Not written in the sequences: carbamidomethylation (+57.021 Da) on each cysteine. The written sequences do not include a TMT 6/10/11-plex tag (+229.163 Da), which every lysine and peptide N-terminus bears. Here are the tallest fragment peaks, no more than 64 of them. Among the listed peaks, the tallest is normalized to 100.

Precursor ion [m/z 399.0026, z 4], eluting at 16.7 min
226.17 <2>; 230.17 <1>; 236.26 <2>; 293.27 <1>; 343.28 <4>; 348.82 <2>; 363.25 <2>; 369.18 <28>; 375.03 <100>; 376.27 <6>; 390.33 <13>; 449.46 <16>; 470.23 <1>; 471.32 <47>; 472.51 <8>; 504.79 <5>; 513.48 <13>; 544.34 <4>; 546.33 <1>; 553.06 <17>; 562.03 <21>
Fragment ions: {"y6++": 449.46, "y7++ +Q": 513.48, "y8++ +P": 562.03, "y8+++": 375.03, "b1 +L": 343.28, "b3 +GA": 471.32, "b5++ +PQ": 348.82, "b6-H2O++ or y5-NH3++": 390.33, "b9++ or y8-H2O++": 553.06, "b3 isotope": 472.51}
Sequence: LGAPQTHLGLK
Match confidence: 0.99
Elemental formula: C67[13C]8H127N17[15N]2O18 | Theoretical neutral mass: 1591.9816 Da | Precursor neutral mass: 1591.981 Da | Order taken from the database: G2-A3, T6-K11

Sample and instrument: Derived from Homo sapiens. Experimental condition: material: cell line lysate. Peptides were generated by digestion with trypsin. Instrument: Orbitrap Fusion (fragmentation by CID). Fragment masses are of low resolution, good to about 0.5 m/z.